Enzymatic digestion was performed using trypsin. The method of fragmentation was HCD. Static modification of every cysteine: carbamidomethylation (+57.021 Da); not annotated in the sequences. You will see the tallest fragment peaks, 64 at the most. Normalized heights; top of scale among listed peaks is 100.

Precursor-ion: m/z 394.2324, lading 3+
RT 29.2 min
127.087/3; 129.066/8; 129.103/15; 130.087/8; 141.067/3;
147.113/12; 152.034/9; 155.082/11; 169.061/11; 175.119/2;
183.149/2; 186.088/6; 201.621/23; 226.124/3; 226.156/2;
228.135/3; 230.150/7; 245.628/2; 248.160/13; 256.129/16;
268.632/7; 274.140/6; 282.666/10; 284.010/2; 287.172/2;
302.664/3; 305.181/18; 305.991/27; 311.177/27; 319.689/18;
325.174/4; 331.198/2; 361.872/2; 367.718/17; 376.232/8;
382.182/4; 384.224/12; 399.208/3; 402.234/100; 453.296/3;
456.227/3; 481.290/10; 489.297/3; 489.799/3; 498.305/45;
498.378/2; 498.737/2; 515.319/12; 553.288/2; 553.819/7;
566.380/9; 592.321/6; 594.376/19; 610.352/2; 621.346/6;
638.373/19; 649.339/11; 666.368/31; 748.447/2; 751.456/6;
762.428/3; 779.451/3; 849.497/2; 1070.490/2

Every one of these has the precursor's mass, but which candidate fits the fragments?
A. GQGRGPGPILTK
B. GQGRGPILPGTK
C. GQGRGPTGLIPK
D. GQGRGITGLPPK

GQGRGPILPGTK, candidate B. b and y ion matches: 7 for A, 13 for B, 6 for C and 5 for D.

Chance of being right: 99%
Marked peaks: 402.234 = y4, 498.305 = y10(2+), 666.368 = b7, 201.621 = y4(2+), 638.373 = a7, 305.181 = y3, 256.129 = internal PGT, 129.103 = y1-H2O, 248.160 = y2, 515.319 = y5, 147.113 = y1, 384.224 = y4-H2O, 649.339 = b7-NH3, 155.082 = internal GP, 169.061 = b2-NH3, 130.087 = y1-NH3, 230.150 = y2-H2O, 553.819 = y11-NH3(2+), 268.632 = b6-NH3(2+), 186.088 = b2, 751.456 = a8, 382.182 = b4-NH3, 325.174 = b7-NH3(2+), 779.451 = b8, 127.087 = internal GP-CO, 762.428 = b8-NH3, 489.799 = y10-H2O(2+) M+1, 399.208 = b4, 489.297 = y10-H2O(2+), 456.227 = b5, 287.172 = y3-H2O, 553.288 = b6